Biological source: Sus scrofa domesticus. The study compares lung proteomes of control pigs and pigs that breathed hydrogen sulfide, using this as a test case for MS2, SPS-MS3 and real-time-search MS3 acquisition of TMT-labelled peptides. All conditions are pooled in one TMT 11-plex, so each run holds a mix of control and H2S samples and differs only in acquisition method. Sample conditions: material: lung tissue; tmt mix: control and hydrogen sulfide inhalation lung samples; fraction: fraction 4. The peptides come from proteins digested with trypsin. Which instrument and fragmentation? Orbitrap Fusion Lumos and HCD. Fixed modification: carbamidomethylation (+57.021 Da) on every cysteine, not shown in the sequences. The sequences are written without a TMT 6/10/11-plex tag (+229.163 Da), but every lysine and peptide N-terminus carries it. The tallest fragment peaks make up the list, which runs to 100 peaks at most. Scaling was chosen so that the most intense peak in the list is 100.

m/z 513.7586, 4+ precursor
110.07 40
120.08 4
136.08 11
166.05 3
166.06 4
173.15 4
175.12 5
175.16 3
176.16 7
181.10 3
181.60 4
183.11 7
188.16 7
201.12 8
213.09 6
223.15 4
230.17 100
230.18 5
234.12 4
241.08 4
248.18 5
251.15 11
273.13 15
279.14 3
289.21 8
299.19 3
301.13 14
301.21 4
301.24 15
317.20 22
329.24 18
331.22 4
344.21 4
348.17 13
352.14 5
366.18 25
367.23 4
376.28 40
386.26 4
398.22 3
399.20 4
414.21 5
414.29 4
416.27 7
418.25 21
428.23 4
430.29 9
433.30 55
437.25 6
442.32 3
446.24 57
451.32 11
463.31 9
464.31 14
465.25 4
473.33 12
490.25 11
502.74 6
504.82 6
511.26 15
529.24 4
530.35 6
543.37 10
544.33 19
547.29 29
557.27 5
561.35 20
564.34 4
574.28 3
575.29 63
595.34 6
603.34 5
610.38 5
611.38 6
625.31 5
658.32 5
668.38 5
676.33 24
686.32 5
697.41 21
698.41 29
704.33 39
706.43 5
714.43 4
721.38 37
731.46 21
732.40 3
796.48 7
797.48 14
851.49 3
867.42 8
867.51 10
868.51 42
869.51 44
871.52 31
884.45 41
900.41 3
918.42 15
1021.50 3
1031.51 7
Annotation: y1 +K 376.28 | y2 +G 433.30 | y3 +Q 561.35 | y4 +C 721.38 | y5 +Y 884.45 | y6 +H 1021.50 | y6²⁺ 511.26 | y8²⁺ +DI 625.31 | b1 +S 317.20 | b2 +E 446.24 | b3 +E 575.29 | b4 +E 704.33 | b6 +VD 918.42 | b7 +I 1031.51 | y2-NH3 416.27 | y3-NH3 544.33 | y5-NH3 867.42 | y6-NH3²⁺ 502.74 | b2-H2O 428.23 | b3-H2O 557.27 | b4-H2O 686.32 | b6-H2O 900.41 | a1 289.21 | a2 418.25 | a3 547.29 | a4 676.33 | int IH-CO 223.15 | int IH 251.15 | int HY-CO 273.13 | int HY 301.13 | int DIH 366.18 | int IHY 414.21 | int VDIH 465.25 | int DIHY 529.24 | imm. H 110.07 | imm. Y 136.08 | tag ion 230.17
Sequence: SEEEVDIHYCQGK [0.99]
Molecular formula: C82[13C]8H140N20[15N]2O30S
Intensity explained: 59%
Bonds covered: 12 of 12
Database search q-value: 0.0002
Precursor neutral mass: 2051.005 Da
Stretches of unproven order: none